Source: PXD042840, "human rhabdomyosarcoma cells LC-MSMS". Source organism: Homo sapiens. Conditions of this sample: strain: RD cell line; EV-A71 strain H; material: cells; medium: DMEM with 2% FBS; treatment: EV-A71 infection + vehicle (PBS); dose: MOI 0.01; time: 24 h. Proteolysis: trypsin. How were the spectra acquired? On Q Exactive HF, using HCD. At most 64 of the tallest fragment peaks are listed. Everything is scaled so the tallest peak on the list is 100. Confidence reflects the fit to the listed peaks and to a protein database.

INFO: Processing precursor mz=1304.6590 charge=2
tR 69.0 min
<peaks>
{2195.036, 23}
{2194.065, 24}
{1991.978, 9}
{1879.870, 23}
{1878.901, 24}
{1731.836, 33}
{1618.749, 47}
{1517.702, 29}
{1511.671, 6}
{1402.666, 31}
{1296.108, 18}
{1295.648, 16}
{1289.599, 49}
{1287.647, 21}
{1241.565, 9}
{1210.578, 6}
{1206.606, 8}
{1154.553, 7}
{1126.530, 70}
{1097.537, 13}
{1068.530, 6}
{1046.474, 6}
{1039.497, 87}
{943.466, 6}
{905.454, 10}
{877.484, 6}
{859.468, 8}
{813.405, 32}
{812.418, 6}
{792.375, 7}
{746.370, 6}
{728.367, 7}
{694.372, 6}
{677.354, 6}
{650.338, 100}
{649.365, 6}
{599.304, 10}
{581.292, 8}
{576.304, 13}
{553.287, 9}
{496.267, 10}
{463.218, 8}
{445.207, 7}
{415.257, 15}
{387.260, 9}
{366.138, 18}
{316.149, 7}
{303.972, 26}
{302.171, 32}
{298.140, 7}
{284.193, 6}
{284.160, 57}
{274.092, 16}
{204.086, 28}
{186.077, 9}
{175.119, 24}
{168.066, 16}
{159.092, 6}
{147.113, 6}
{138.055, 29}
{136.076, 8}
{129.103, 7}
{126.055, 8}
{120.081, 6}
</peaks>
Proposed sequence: STLIN(deam)SLFLTDLYSPEYPGPSHR, probable, 90%
Modified residues: deamidation on N5
Elemental formula: C119H178N28O38
Precursor error: +6.8 ppm
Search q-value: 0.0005
Order not shown by the fragments: S1-L3, N5-S6, P15-E16, P20-H22
Annotation: 175.119 (y1 +R), 496.267 (y4 +PSH), 553.287 (y5 +G), 650.338 (y6 +P), 813.405 (y7 +Y), 1039.497 (y9 +PE), 1126.530 (y10 +S), 1289.599 (y11 +Y), 1402.666 (y12 +L), 1517.702 (y13 +D), 1618.749 (y14 +T), 1731.836 (y15 +L), 1878.901 (y16 +F), 1991.978 (y17 +L), 2194.065 (y19 +N(deam)S), 1097.537 (y19++), 302.171 (b3 +STL), 415.257 (b4 +I), 877.484 (b8), 1206.606 (b11 +LTD), 284.160 (b3-H2O), 599.304 (b6-H2O), 859.468 (b8-H2O), 387.260 (a4), 1295.648 (precursor-H2O++), 298.140 (IN(deam)S-H2O internal), 316.149 (IN(deam)S internal), 463.218 (N(deam)SLF internal), 120.081 (imm(F)), 136.076 (imm(Y))